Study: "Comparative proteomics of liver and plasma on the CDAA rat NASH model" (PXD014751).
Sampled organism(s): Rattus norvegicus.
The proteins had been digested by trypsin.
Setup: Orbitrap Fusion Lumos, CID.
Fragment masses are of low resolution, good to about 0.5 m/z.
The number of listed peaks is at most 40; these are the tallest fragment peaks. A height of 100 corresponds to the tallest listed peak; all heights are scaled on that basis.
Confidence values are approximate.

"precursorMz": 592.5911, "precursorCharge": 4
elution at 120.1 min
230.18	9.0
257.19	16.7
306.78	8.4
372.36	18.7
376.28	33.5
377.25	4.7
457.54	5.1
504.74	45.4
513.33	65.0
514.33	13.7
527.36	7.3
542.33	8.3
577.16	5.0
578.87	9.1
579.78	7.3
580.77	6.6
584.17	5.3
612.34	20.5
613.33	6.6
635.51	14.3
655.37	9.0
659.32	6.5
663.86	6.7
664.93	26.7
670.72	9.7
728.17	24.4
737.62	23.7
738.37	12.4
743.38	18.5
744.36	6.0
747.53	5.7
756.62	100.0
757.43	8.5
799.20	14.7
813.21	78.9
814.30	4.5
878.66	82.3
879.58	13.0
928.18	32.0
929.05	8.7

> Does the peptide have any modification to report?
Yes. Modification list: a TMT 6/10/11-plex tag on the N-terminus, a TMT 6/10/11-plex tag on K3 and a TMT 6/10/11-plex tag on K14.

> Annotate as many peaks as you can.
756.62 = b9^2; 878.66 = b11^2; 813.21 = b10^2; 513.33 = y2; 376.28 = y1; 928.18 = b12^2; 664.93 = b13^3; 728.17 = y11^2 or b8^2; 612.34 = y3; 372.36 = y4^2; 743.38 = y4; 257.19 = y2^2; 635.51 = b6^2; 514.33 = y2 iso1; 578.87 = b5^2; 306.78 = y3^2; 613.33 = y3 iso1; 744.36 = y4 iso1; 747.53 = b9-H2O^2; 377.25 = y1 iso1

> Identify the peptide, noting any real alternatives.
[TMT6plex]-YYK[TMT6plex]ENLGQGIMVHK[TMT6plex]
Estimated probability: 98%
Alternative assignments: -

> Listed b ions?
b5, b6, b9, b10, b11, b12 and b13.

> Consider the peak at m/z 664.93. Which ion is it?
For m/z 664.93, the assignment is b13^3: the first 13 residues (YYKENLGQGIMVH), charge 3+.

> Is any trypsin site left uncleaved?
1; cleavage was missed after K3.

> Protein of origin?
Epoxide hydrolase 1 (Ephx1, P07687), residues 373 to 386.